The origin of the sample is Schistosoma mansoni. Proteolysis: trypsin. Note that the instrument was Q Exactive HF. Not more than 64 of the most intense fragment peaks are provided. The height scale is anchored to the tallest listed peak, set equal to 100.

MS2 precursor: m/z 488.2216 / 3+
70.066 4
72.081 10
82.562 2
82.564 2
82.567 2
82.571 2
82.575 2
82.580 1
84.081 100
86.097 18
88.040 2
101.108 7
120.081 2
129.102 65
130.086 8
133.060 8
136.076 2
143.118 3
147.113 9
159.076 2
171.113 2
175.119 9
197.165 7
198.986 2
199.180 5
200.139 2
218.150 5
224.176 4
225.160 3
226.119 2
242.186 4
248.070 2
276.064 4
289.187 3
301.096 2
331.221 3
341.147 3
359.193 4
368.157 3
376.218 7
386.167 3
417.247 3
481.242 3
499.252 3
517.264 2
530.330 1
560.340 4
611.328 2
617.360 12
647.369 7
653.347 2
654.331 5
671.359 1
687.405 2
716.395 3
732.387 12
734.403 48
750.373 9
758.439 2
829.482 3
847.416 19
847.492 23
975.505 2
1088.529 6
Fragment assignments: 175.119 (y1), 331.221 (y2), 671.359 (y5), 1088.529 (y9), 276.064 (b2), 653.347 (y5-H2O), 654.331 (y5-NH3), 88.040 (a1), 248.070 (a2), 70.066 (immonium P), 72.081 (immonium V)
Candidates, best first: {"DC[Carbamidomethyl]VASC[Carbamidomethyl]VPQDRR": "highly likely"}
Modifications: carbamidomethylation on C2 and carbamidomethylation on C6 | Elemental formula: C56H95N21O21S2 | Theoretical neutral mass: 1461.6453 Da | Bonds covered: 5 of 11 | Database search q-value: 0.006 | Organism: Schistosoma mansoni | Precursor neutral mass: 1461.643 Da | Order not shown by the fragments: D1-C2, A4-V7, P8-D10
Probable co-eluting peptide: KLSSALSAAK/2 at m/z 488.29, with 147.113 (y1), 218.150 (y2), 242.186 (b2), 289.187 (y3), 376.218 (y4), 560.340 (y6), 647.369 (y7), 687.405 (b7), 734.403 (y8), 758.439 (b8), 829.482 (b9), 847.492 (y9)